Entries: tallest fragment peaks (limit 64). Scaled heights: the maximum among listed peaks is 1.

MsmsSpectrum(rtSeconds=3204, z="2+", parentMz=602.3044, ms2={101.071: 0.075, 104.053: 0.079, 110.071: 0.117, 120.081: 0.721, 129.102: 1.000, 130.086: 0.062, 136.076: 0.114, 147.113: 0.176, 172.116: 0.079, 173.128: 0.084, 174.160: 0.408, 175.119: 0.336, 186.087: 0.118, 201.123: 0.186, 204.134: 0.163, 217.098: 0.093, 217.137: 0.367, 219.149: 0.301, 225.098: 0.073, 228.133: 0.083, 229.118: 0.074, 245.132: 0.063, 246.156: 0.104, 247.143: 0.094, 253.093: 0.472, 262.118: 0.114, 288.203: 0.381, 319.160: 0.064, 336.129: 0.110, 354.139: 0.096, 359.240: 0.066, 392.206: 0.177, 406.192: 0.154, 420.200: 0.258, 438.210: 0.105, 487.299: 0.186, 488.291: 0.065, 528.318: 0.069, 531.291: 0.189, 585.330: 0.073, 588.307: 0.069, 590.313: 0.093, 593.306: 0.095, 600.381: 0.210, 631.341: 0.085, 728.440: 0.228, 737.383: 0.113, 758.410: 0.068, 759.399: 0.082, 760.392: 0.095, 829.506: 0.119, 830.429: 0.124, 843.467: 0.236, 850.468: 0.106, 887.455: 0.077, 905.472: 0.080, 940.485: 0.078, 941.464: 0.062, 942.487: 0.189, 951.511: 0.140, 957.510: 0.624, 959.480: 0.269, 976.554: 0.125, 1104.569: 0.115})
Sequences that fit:
1) DHTLFALSDGK (secure, 99%)
Modified residues: none
Molecular formula: C53H82N14O18
Error: +0.9 ppm
Intensity explained: 33%
Backbone bonds with an ion: 8 of 10
Protein's organism: Vibrio cholerae
Order not fixed by the main ion series: D1-H2, A6-L7
Identified fragments: 110.071 immonium H, 120.081 immonium F, 129.102 y1-H2O, 130.086 y1-NH3, 147.113 y1, 204.134 y2, 225.098 a2, 253.093 b2, 319.160 y3, 336.129 b3-H2O, 354.139 b3, 406.192 y4, 590.313 y6, 737.383 y7, 850.468 y8, 951.511 y9

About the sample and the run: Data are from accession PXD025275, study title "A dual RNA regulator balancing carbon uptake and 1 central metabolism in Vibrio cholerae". Taxonomy: Vibrio cholerae O1 biovar El Tor str. N16961. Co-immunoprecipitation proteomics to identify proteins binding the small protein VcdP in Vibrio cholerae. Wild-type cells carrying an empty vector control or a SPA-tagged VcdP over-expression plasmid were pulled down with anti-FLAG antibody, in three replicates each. Recorded for this sample: material: cell lysate immunoprecipitate; genotype: wild type with SPA-tagged vcdP over-expression plasmid; treatment: anti-FLAG pull-down; medium: LB; time: mid-log phase. Enzyme: trypsin. Acquired on Q Exactive Plus with HCD.